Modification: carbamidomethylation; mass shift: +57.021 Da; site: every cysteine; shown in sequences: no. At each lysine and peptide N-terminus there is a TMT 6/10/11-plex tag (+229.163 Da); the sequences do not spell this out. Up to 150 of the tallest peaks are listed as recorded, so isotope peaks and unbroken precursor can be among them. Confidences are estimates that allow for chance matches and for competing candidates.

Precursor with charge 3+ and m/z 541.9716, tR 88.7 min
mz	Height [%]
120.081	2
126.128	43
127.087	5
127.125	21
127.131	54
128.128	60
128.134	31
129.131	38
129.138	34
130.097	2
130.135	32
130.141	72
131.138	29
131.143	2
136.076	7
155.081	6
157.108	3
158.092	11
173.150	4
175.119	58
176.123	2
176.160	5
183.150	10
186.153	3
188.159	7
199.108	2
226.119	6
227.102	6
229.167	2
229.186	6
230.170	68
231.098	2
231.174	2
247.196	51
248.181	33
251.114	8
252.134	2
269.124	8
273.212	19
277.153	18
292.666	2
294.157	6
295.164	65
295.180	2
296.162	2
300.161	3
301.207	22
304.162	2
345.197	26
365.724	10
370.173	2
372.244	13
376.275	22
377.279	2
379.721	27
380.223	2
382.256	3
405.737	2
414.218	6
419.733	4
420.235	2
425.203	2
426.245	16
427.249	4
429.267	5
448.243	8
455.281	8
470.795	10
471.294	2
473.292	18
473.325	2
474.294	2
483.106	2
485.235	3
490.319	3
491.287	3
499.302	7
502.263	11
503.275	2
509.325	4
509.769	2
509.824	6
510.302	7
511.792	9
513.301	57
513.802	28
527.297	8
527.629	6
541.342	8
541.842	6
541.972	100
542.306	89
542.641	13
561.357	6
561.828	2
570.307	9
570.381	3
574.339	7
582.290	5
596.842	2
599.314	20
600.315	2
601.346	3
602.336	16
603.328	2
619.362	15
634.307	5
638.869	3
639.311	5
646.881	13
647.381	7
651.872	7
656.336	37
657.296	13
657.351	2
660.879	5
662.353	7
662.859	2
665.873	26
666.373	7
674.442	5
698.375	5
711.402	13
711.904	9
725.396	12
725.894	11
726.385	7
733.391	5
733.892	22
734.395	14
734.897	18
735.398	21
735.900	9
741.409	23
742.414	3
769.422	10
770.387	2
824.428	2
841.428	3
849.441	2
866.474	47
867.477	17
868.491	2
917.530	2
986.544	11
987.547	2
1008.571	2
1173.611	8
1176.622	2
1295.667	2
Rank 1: AATERPLGPPTER (99%)
Modifications: only the fixed ones
Monoisotopic mass: 1622.8943 Da
Precursor mass error: -0.8 ppm
Intensity explained: 64%
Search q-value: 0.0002
Protein match: Nidogen-1 (NID1, P14543)
Protein's organism: Homo sapiens
Order taken from the database: P10-T11
Interpreted peaks:
* 126.13 = reporter
* 127.09 = int(GP-CO)
* 127.13 = reporter
* 127.13 = reporter
* 128.13 = reporter
* 128.13 = reporter
* 129.13 = reporter
* 129.14 = reporter
* 130.14 = reporter
* 130.14 = reporter
* 131.14 = reporter
* 131.14 = reporter
* 155.08 = int(GP)
* 157.11 = y1-H2O
* 158.09 = y1-NH3
* 175.12 = y1
* 176.12 = y1 13C
* 199.11 = int(PT)
* 230.17 = cleaved tag
* 231.10 = int(TE)
* 231.17 = cleaved tag 13C
* 252.13 = int(GPP)
* 273.21 = a1
* 296.16 = int(PPT)
* 300.16 = y5++
* 301.21 = b1
* 304.16 = y2
* 372.24 = b2
* 379.72 = b5++
* 380.22 = b5++ 13C
* 419.73 = b6-NH3++
* 420.24 = b6-NH3++ 13C
* 425.20 = int(PPTE)
* 455.28 = b3-H2O
* 473.29 = b3
* 474.29 = b3 13C
* 485.24 = y4-NH3
* 502.26 = y4
* 503.28 = y9-NH3++
* 511.79 = y9++
* 513.30 = b8++
* 513.80 = b8++ 13C
* 541.97 = p+++
* 542.31 = p+++ 13C
* 542.64 = p+++ 13C2
* 561.83 = b9++
* 574.34 = a4
* 582.29 = y5-NH3
* 599.31 = y5
* 600.32 = y5 13C
* 601.35 = b10-H2O++
* 602.34 = b4
* 639.31 = y6-NH3
* 651.87 = b11-H2O++
* 656.34 = y6
* 660.88 = b11++
* 662.35 = y12++
* 662.86 = y12++ 13C
* 725.40 = b12++
* 725.89 = b12++ 13C
* 741.41 = b5-NH3
* 742.41 = b5-NH3 13C
* 769.42 = y7
* 849.44 = y8-NH3
* 866.47 = y8
* 867.48 = y8 13C
* 1008.57 = b8-NH3

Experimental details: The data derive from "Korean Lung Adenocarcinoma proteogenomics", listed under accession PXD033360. Sample source (organism): Homo sapiens. Conditions of this sample: material: lung tissue; clinical group: never-smoker lung adenocarcinoma without EGFR or ALK alteration; extract: tryptic peptides, high-pH reversed-phase fraction, global proteome; fraction: 1. Digestion protease: trypsin. Recorded with HCD fragmentation (instrument: Q Exactive).